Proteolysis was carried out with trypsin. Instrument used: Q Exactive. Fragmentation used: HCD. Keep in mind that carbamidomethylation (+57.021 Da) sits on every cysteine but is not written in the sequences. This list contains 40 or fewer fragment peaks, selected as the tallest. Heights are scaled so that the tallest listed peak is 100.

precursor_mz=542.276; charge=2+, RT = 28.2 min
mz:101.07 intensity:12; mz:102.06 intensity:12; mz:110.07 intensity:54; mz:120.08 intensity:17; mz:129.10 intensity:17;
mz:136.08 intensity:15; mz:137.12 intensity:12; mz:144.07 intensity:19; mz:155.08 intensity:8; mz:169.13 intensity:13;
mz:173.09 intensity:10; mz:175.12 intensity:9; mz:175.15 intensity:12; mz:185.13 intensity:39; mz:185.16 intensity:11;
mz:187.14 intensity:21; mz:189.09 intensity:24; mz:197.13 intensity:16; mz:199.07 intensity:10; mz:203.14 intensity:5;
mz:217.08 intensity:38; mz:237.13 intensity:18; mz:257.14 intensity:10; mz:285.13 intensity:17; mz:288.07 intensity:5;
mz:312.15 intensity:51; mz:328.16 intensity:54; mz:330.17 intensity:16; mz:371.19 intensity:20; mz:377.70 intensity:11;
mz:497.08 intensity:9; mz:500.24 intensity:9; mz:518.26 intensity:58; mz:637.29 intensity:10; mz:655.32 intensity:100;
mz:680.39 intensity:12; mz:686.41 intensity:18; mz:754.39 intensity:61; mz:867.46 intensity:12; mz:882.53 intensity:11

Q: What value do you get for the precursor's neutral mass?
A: With 1.00728 as the proton mass, (m/z − 1.00728) × 2 = 1082.537 Da.

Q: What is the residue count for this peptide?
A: It contains 9 residues.

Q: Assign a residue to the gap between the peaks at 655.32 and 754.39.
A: A gap of 99.07 fits valine (V), residue mass 99.07.

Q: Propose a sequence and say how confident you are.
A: DTIVHFGER(+10) (confidence 99%)

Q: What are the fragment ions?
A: {"102.06": "immonium E", "110.07": "immonium H", "120.08": "immonium F", "185.13": "y(1)", "189.09": "a(2)", "199.07": "b(2)-18", "217.08": "b(2)", "237.13": "internal VH", "257.14": "internal HF-28", "285.13": "internal HF", "312.15": "b(3)-18", "328.16": "y(5)^2+", "330.17": "b(3)", "371.19": "y(3)", "377.70": "y(6)^2+", "518.26": "y(4)", "655.32": "y(5)", "754.39": "y(6)", "867.46": "y(7)"}

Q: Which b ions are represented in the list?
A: b2 and b3.

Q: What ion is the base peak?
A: Assignment for m/z 655.32: y(5), i.e. the last 5 residues (HFGER), charge 1+.

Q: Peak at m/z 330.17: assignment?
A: The signal at m/z 330.17 is annotated b(3): the first 3 residues (DTI), charge 1+.